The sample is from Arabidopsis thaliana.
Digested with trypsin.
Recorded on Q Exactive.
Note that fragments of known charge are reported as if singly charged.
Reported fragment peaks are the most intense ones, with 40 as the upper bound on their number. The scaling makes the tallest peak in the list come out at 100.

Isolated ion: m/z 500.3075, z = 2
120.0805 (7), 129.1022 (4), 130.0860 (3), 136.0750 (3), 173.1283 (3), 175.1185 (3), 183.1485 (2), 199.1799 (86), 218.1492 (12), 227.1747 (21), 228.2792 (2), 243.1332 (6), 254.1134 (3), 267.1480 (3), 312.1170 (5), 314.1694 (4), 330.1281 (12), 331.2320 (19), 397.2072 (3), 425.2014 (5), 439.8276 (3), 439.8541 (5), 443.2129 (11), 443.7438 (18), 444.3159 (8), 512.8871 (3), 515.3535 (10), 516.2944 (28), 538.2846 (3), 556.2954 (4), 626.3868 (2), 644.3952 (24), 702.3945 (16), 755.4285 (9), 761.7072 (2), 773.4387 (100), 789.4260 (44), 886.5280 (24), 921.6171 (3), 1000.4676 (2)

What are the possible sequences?
LLEEAILAK
Assignment confidence: 99%

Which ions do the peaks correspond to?
m/z 773.4387: y7
m/z 199.1799: a2
m/z 644.3952: y6
m/z 886.5280: y8
m/z 227.1747: b2
m/z 331.2320: y3
m/z 218.1492: y2
m/z 330.1281: EEA internal
m/z 443.2129: LEEA internal
m/z 515.3535: y5
m/z 755.4285: y7-H2O
m/z 444.3159: y4
m/z 243.1332: LE internal
m/z 312.1170: EEA-H2O internal
m/z 129.1022: y1-H2O
m/z 556.2954: b5
m/z 314.1694: EAI internal
m/z 130.0860: y1-NH3
m/z 538.2846: b5-H2O
m/z 626.3868: y6-H2O